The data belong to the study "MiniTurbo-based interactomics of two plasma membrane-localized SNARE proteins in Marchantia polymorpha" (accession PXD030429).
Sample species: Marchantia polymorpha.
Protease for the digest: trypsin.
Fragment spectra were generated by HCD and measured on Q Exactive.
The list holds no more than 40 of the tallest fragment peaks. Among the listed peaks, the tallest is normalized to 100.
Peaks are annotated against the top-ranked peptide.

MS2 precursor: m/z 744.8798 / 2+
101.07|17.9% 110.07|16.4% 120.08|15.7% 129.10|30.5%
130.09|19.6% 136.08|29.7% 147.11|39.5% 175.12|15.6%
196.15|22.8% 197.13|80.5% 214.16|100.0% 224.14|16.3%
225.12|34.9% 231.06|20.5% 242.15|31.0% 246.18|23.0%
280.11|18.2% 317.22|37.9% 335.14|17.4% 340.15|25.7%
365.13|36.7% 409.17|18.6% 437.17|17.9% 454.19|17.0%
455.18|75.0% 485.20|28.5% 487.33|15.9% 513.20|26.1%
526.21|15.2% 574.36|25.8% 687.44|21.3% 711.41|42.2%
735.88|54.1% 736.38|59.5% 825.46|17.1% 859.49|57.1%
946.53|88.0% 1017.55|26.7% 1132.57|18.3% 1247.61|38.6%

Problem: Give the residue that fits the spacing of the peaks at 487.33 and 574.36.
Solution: The match is serine (S): gap 87.03, residue mass 87.03.

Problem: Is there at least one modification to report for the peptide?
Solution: The answer is no.

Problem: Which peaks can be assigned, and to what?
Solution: 214.16 a2, 946.53 y10, 455.18 b4-NH3, 736.38 prec-NH3^2+, 859.49 y9, 735.88 prec-H2O^2+, 147.11 y1, 1247.61 y13, 317.22 y3, 225.12 b2-NH3, 242.15 b2, 129.10 y1-H2O, 1017.55 y11, 574.36 y6, 340.15 b3-NH3, 246.18 y2, 687.44 y7, 231.06 DD internal, 130.09 y1-NH3, 1132.57 y12, 101.07 a1, 454.19 b4-H2O, 224.14 b2-H2O, 487.33 y5, 526.21 b5-NH3

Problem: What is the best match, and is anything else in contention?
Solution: QLDDASGDISGLAVK 99%

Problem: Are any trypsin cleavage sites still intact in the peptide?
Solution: None were missed.

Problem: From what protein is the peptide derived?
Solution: Cullin-associated NEDD8-dissociated protein 1 (Mp_1g02440, A0AAF6AKQ6), residues 54 to 68 (shared; other genes: 1).

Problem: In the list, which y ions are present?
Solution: y1, y2, y3, y5, y6, y7, y9, y10, y11, y12 and y13.

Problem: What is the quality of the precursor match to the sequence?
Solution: From the calculated m/z, 744.8807, an error of -1.1 ppm follows.